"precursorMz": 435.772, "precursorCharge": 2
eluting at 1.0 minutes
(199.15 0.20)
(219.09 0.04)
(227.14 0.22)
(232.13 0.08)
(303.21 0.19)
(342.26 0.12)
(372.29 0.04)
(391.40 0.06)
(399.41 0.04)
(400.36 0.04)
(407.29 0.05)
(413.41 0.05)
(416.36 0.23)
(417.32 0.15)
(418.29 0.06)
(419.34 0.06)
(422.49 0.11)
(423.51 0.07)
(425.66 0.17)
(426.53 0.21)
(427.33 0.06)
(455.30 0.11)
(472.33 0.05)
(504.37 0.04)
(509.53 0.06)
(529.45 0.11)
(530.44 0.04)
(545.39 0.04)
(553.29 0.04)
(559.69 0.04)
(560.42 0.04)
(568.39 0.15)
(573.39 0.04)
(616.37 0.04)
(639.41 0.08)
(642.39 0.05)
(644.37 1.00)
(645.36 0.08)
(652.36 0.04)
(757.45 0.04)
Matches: {"IIDLLAGR": "50%", "LLDLLAGR": "50%"}
The sequence fits with Ile and with Leu.
Observed mass: 869.529 Da
Interpreted peaks under the best match: a2 (199.15), b2 (227.14), y2 (232.13), y3 (303.21), b3 (342.26), y4 (416.36), b4 (455.30), y5 (529.45), y5 isotope (530.44), b5 (568.39), b6 (639.41), y6 (644.37), y6 isotope (645.36), y7 (757.45)

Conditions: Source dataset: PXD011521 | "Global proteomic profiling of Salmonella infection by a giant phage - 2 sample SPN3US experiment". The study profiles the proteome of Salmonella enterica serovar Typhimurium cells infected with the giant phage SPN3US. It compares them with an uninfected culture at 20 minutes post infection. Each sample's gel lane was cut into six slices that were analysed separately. The proteins were cleaved with trypsin. Which instrument? LTQ Orbitrap Velos. Expect fragment mass errors of up to 0.5 m/z.